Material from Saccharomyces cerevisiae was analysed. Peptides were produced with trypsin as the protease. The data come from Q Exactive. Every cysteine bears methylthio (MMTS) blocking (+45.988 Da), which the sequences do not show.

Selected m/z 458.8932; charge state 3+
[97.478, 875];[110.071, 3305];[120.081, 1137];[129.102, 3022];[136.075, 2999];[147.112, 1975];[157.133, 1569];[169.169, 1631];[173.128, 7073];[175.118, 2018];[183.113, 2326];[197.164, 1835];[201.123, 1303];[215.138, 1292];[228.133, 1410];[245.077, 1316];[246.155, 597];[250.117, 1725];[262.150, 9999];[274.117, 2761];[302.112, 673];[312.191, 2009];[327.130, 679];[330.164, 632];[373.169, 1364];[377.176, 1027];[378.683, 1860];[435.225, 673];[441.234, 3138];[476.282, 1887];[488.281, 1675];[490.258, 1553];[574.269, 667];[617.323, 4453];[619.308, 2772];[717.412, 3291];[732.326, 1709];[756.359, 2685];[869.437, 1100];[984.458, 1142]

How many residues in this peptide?
Residues: 11.

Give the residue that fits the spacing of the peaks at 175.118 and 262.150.
The gap amounts to 87.032; the matching residue is serine (S) at residue mass 87.032.

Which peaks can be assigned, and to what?
110.07 immonium H | 136.08 immonium Y | 175.12 y1 | 228.13 b2 | 262.15 y2 | 377.18 y3 | 378.68 b6++ | 435.23 y7++ | 490.26 y4 | 574.27 y9++ | 619.31 b5 | 756.36 b6 | 869.44 y7 | 984.46 y8

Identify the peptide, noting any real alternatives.
LNYDLHEIDSR
Probability correct: 99%

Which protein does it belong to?
Conserved oligomeric Golgi complex subunit 5 (COG5, P53951), residues 51 to 61.

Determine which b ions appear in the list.
b2, b5 and b6.

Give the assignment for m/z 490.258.
For m/z 490.258, the assignment is y4: the last 4 residues (IDSR), charge 1+.